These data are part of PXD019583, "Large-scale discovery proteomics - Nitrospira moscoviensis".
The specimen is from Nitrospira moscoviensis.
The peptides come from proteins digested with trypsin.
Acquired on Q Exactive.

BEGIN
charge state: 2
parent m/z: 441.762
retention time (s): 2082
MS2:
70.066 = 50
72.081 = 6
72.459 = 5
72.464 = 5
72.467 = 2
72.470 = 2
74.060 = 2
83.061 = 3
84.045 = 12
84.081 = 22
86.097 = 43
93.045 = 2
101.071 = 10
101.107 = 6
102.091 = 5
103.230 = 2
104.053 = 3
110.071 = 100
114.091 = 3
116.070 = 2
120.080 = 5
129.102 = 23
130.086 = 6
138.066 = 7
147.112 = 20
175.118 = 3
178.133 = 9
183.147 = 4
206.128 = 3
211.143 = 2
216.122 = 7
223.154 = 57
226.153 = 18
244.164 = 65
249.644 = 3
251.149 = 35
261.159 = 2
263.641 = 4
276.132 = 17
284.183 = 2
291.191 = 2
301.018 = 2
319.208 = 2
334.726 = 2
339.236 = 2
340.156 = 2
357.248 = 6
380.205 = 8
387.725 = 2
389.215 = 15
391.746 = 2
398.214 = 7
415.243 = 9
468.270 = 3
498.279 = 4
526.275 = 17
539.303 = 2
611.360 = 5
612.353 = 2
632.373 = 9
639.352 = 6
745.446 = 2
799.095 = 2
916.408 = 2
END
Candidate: HIFQLPK, very strong, 99%
Modifications: none; Theoretical neutral mass: 881.5123 Da; Protein match: Uncharacterized protein (NITMOv2_1449, A0A0K2GA80); Position in protein: 70-76; Residues the ladder does not order: H1-I2
Explained peaks: P immonium = 70.066 | Q-NH3 immonium = 84.045 | K-NH3 immonium = 84.081 | L/I immonium = 86.097 | Q immonium = 101.071 | K immonium = 101.107 | H immonium = 110.071 | F immonium = 120.080 | y1-H2O = 129.102 | y1-NH3 = 130.086 | y1 = 147.112 | LP-CO internal = 183.147 | LP internal = 211.143 | a2 = 223.154 | y2-H2O = 226.153 | y2 = 244.164 | b2 = 251.149 | IF internal = 261.159 | b4++ = 263.641 | FQ internal = 276.132 | y3-H2O = 339.236 | y3 = 357.248 | b3-H2O = 380.205 | IFQ internal = 389.215 | b3 = 398.214 | a4 = 498.279 | b4 = 526.275 | a5 = 611.360 | y5 = 632.373 | b5 = 639.352